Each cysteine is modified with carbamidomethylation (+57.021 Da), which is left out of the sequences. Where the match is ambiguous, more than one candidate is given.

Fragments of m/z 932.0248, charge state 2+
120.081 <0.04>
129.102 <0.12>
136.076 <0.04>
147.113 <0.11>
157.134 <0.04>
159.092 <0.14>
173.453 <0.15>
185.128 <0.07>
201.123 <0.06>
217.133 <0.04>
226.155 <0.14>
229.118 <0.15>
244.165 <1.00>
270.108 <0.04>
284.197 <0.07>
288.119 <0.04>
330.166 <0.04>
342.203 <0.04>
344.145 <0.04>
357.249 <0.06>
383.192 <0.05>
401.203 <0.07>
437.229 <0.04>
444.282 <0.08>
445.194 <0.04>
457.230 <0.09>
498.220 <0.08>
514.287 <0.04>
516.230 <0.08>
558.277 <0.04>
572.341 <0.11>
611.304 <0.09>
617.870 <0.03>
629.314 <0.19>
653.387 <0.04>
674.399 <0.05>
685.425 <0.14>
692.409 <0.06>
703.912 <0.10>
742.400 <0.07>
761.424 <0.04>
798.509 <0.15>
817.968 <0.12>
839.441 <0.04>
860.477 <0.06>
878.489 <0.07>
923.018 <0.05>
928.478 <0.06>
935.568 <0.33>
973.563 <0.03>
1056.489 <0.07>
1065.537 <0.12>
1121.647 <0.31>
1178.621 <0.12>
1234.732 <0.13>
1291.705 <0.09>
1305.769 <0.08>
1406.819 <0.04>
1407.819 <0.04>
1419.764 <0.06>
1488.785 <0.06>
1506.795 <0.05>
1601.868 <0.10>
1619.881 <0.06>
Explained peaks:
147.113 y1 +K
244.165 y2 +P
357.249 y3 +L
444.282 y4 +S
572.341 y5 +Q
685.425 y6 +I
798.509 y7 +L
935.568 y8 +H
1121.647 y9 +W
1234.732 y10 +L
617.870 y10 2+
1305.769 y11 +A
653.387 y11 2+
1406.819 y12 +T
703.912 y12 2+
761.424 y13 2+ +D
817.968 y14 2+ +L
229.118 b2 +LD
342.203 b3 +L
457.230 b4 +D
558.277 b5 +T
629.314 b6 +A
742.400 b7 +L
928.478 b8 +W
1065.537 b9 +H
1178.621 b10 +L
1291.705 b11 +I
1419.764 b12 +Q
1506.795 b13 +S
1619.881 b14 +L
129.102 y1-H2O
226.155 y2-H2O
611.304 b6-H2O
1488.785 b13-H2O
1601.868 b14-H2O
201.123 a2
923.018 precursor-H2O 2+
157.134 int. AL-CO
185.128 int. AL
270.108 int. DTA-H2O
288.119 int. DTA
330.166 int. LDT
344.145 int. DLD
401.203 int. LDTA
437.229 int. LWH
445.194 int. DLDT
159.092 immonium W
1407.819 y12 M+1
ID: LDLDTALWHLIQSLPK
How sure: 99%
Not ruled out: none found
PTMs: none
Calculated mass: 1862.0302 Da
Matched intensity: 84%
Neutral mass: 1862.035 Da
Residues whose order the peaks leave open: L1-D2

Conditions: The study covers Sulfurospirillum multivorans and Sulfurospirillum cavolei NBRC 109482. Protein cleavage by trypsin. Note that the data were acquired on Orbitrap Fusion with HCD fragmentation.